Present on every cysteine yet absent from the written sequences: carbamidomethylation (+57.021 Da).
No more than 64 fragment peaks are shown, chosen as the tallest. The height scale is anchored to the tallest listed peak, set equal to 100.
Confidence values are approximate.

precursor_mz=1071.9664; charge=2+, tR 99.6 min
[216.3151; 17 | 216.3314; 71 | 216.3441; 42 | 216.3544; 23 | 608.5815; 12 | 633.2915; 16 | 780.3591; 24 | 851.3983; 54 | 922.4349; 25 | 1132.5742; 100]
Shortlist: {"ETTGSM[+15.9949]GDDTPIAAFSNEQR": "45%", "ETTGSM[+15.9949]GDDTPLAAFSNEQR": "45%"}
The sequence fits with Ile and with Leu.
Ions assigned for the first candidate:
[216.3151; 17 [none] | 216.3314; 71 [none] | 216.3441; 42 [none] | 216.3544; 23 [none] | 608.5815; 12 [none] | 633.2915; 16 [y5] | 780.3591; 24 [y6] | 851.3983; 54 [y7] | 922.4349; 25 [y8] | 1132.5742; 100 [y10]]

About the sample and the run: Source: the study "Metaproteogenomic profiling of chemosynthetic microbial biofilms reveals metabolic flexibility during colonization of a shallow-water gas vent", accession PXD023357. The sample: organism: microbial mat metagenome (Epsilon- and Gammaproteobacteria); material: filamentous microbial biofilm; setting: shallow-water marine gas vent, about 3 m depth; extract: total protein, Laemmli buffer and urea, in-gel trypsin digest; method: label-free nanoLC-MS/MS, C18, Q Exactive HF, data-dependent acquisition. The peptides come from proteins digested with trypsin.